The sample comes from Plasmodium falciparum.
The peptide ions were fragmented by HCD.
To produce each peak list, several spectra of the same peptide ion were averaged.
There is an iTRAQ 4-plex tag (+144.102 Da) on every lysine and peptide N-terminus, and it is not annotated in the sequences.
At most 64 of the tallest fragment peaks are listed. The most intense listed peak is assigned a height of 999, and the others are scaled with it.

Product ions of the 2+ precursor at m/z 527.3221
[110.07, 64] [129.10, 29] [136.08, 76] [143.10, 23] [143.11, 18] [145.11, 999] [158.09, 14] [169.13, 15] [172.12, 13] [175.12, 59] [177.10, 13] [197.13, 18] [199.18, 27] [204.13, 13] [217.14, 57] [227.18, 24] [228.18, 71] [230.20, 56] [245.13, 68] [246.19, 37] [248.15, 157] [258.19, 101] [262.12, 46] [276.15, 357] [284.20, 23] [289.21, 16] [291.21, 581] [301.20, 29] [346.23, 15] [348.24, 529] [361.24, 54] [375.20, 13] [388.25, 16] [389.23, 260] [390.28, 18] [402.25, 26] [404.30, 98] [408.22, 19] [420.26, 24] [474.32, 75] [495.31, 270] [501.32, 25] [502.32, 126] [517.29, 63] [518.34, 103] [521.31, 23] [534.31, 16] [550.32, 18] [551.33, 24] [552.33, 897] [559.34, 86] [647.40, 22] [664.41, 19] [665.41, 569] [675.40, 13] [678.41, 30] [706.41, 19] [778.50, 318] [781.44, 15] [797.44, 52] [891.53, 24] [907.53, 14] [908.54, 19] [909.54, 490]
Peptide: MLLGFGK
Confidence: 99%
Modified residues: only the fixed ones | Chemical formula: C44[13C]6H84N10[15N]2O10S | Monoisotopic mass: 1052.6296 Da | Backbone bonds with an ion: 6 of 6 | Residues the ladder does not order: none
Peak labels:
145.11: tag ion
552.33: y4
291.21: y1
665.41: y5
348.24: y2
276.15: b1
778.50: y6
495.31: y3
389.23: b2
248.15: a1
502.32: b3
559.34: b4
474.32: a3
361.24: a2
262.12: int. GFG
678.41: a5
199.18: int. LL-CO
227.18: int. LL
284.20: int. LLG
706.41: b5
534.31: y4-H2O
375.20: int. LGFG